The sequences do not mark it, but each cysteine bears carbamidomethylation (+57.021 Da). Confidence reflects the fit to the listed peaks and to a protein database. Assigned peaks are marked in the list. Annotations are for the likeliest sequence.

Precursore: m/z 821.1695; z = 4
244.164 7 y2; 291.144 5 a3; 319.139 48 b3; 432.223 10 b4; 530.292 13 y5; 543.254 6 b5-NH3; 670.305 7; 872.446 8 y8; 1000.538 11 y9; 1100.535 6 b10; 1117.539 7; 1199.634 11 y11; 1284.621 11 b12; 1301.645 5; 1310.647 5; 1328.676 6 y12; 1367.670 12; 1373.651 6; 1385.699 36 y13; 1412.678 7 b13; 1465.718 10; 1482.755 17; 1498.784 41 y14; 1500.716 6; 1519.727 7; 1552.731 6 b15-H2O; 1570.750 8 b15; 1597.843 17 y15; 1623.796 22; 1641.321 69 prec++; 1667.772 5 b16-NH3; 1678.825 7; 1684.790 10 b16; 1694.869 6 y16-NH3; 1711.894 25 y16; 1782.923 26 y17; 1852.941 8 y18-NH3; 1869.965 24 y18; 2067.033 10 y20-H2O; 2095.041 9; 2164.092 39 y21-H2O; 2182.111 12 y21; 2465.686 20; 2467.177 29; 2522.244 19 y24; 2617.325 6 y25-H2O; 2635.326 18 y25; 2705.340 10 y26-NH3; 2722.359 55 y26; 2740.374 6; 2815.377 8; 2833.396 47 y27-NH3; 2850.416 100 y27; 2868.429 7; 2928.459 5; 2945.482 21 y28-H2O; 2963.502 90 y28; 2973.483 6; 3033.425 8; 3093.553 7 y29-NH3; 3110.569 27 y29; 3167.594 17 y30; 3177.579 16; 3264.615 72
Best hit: NGFIQSLKDD(-h2o)PSQSANVLGEAQKLNDSQAPK, probability 30%; alternatively NGFIQSLKD(-h2o)DPSQSANVLGEAQKLNDSQAPK, probability 30%; alternatively NGFIQS(-h2o)LKDDPSQSANVLGEAQKLNDSQAPK, probability 20%; alternatively NGFIQSLKDDPS(-h2o)QSANVLGEAQKLNDSQAPK, probability 5%
The site of the modification is ambiguous.
Organism: Staphylococcus aureus
Precursor neutral mass: 3280.649 Da

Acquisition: The sample derives from Homo sapiens. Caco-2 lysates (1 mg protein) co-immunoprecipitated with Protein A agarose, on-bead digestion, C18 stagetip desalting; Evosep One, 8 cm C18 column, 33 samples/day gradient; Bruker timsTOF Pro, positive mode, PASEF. The digestion used trypsin. Fragment m/z values are singly charged equivalents where a charge could be assigned, and as recorded otherwise.